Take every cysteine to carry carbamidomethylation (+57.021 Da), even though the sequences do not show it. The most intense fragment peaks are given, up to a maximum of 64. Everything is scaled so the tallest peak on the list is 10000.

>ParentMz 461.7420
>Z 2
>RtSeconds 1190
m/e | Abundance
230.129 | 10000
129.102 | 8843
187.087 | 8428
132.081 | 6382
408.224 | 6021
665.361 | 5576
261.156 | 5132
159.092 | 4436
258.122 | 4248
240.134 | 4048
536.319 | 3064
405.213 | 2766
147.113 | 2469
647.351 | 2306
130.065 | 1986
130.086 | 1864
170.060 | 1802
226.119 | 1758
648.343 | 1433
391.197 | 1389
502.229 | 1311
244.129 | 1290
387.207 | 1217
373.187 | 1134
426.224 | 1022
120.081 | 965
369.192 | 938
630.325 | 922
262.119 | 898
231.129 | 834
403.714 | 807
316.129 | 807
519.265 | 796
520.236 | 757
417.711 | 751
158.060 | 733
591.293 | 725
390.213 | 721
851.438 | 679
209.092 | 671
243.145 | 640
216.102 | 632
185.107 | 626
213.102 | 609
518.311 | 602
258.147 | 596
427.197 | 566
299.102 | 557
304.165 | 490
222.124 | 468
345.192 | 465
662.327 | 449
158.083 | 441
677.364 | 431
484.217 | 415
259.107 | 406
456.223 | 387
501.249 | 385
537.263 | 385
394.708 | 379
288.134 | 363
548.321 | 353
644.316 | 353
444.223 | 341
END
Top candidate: AWEKFNK - 0.99
PTMs: none; Elemental formula: C44H63N11O11; Error: -1.5 ppm; Explained intensity: 65%; Bond coverage: 6 of 6; Residues the ladder does not order: none
Labelled peaks:
120.081 imm. F
129.102 y1-H2O+
130.086 y1-NH3+
147.113 y1+
159.092 imm. W
230.129 a2+
240.134 internal-EK-H2O
243.145 y2-H2O+
244.129 y2-NH3+
258.122 b2+
258.147 internal-EK
261.156 y2+
262.119 internal-FN
288.134 internal-WE-CO
316.129 internal-WE
390.213 y3-H2O+
391.197 y3-NH3+
405.213 internal-EKF
408.224 y3+
417.711 y6-NH3++
426.224 y6++
444.223 internal-WEK
518.311 y4-H2O+
536.319 y4+
591.293 internal-WEKF
644.316 b5-H2O+
647.351 y5-H2O+
662.327 b5+
665.361 y5+
851.438 y6+

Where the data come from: Experimental condition: run type: standard. The data were collected using HCD fragmentation. The sample consists of synthetic peptides.